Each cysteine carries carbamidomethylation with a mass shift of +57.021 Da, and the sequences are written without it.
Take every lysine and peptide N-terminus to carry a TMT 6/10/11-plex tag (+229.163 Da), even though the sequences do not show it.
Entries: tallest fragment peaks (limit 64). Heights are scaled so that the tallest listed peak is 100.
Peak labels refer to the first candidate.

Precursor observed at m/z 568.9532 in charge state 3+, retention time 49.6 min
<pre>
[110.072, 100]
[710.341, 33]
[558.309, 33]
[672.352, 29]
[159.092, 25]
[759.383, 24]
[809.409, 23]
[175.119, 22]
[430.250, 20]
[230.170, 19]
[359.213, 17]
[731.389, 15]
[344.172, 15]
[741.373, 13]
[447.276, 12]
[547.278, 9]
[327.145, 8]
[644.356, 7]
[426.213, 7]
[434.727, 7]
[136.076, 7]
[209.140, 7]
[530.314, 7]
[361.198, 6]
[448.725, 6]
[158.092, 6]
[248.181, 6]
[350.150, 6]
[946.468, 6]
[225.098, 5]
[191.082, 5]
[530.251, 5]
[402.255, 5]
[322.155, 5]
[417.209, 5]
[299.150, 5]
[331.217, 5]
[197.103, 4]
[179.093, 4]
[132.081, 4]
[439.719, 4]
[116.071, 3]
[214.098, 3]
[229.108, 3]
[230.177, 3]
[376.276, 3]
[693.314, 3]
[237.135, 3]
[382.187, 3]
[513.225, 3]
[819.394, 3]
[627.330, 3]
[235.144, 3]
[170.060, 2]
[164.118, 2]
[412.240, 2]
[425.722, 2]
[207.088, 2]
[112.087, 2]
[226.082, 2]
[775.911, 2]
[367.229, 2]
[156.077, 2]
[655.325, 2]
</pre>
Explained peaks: 110.072 (H immonium), 112.087 (R-17 immonium), 136.076 (Y immonium), 158.092 (y1-17), 159.092 (W immonium), 175.119 (y1), 197.103 (internal-SH-28), 207.088 (internal-SH-18), 209.140 (internal-HV-28), 225.098 (internal-SH), 230.170 (tag ion), 237.135 (internal-HV), 322.155 (internal-YW-28), 331.217 (a1), 344.172 (y2-17), 350.150 (internal-YW), 359.213 (b1), 361.198 (y2), 402.255 (a2), 412.240 (b2-18), 430.250 (b2), 439.719 (b6-18^2), 448.725 (b6^2), 530.251 (y3-17), 530.314 (a3), 547.278 (y3), 558.309 (b3), 644.356 (a4), 655.325 (b4-17), 672.352 (b4), 693.314 (y4-17), 710.341 (y4), 731.389 (a5), 741.373 (b5-18), 759.383 (b5), 809.409 (y5), 946.468 (y6)
Matches:
- EAQNSHVYWWR (99%)
Modifications: only the fixed ones
Calculated mass: 1703.8371 Da
Precursor mass error: +0.4 ppm
Share of listed intensity explained: 82%
Protein match: Polymerase delta-interacting protein 2 (POLDIP2, Q9Y2S7)
Observed mass: 1703.838 Da
Stretches of unproven order: none

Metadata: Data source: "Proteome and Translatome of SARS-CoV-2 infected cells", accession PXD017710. The biological source of the sample is Homo sapiens. Experimental condition: run type: fraction series; material: cells; fraction: 5. Proteolytic enzyme: trypsin. The peptide ions were fragmented by HCD; the mass spectrometer was Q Exactive HF.